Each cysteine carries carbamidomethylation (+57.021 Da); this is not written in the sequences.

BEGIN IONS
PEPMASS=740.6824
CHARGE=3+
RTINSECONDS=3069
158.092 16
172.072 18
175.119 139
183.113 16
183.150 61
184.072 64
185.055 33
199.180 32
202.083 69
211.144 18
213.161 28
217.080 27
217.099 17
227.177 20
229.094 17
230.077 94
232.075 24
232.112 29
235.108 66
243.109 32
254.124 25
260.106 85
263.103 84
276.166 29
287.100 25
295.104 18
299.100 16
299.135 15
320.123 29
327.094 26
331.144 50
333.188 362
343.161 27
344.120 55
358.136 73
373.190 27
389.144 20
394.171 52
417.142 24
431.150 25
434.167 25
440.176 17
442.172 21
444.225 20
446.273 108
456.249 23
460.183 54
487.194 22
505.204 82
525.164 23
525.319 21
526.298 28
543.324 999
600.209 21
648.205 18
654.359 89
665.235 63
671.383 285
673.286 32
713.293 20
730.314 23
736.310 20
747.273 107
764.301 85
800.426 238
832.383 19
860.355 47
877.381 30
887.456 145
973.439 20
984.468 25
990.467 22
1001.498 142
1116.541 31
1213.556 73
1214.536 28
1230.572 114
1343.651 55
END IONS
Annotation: 543.32 = y(5), 333.19 = y(3), 671.38 = y(6), 800.43 = y(7), 887.46 = y(8), 1001.50 = y(9), 175.12 = y(1), 1230.57 = y(11), 446.27 = y(4), 747.27 = b(7)-17, 230.08 = internal NN[Deamidated], 654.36 = y(6)-17, 260.11 = internal CV, 764.30 = b(7), 263.10 = b(2), 505.20 = b(5), 358.14 = internal DGNA, 1213.56 = y(11)-17, 202.08 = internal NS, 235.11 = a(2), 184.07 = internal NS-18, 665.24 = b(6), 183.15 = internal PI-28, 344.12 = internal NN[Deamidated]N, 1343.65 = y(12), 331.14 = internal ACV, 860.36 = b(8)-17, 243.11 = internal GNA, 199.18 = internal LL-28, 1116.54 = y(10), 877.38 = b(8), 320.12 = b(3), 276.17 = y(2), 232.11 = internal CV-28, 213.16 = internal VL, 526.30 = y(5)-17, 217.08 = internal SE, 373.19 = internal CVL, 343.16 = internal LNN[Deamidated], 287.10 = internal DGN, 431.15 = internal NN[Deamidated]NS, 434.17 = b(4), 984.47 = y(9)-17, 417.14 = b(4)-17, 232.08 = internal AC, 487.19 = b(5)-18, 990.47 = b(9), 525.32 = y(5)-18, 973.44 = b(9)-17, 227.18 = internal LL, 736.31 = a(7), 444.23 = internal ACVL, 648.21 = b(6)-17, 172.07 = internal GN, 211.14 = internal PI, 158.09 = y(1)-17
Peptide: FDGNACVLLNN[Deamidated]NSEQPIGTR (confidence 80%); or FDGNACVLLN[Deamidated]NNSEQPIGTR (confidence 15%)
Species: Escherichia coli
Measured neutral mass: 2219.025 Da

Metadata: The sample was sourced from Escherichia coli. The sample: run type: fraction series; material: cells; pool: peptides of all growth temperatures (37°C and 42°C); extract: high pH reversed-phase peptide fraction. Protease: trypsin. Which instrument? Q Exactive.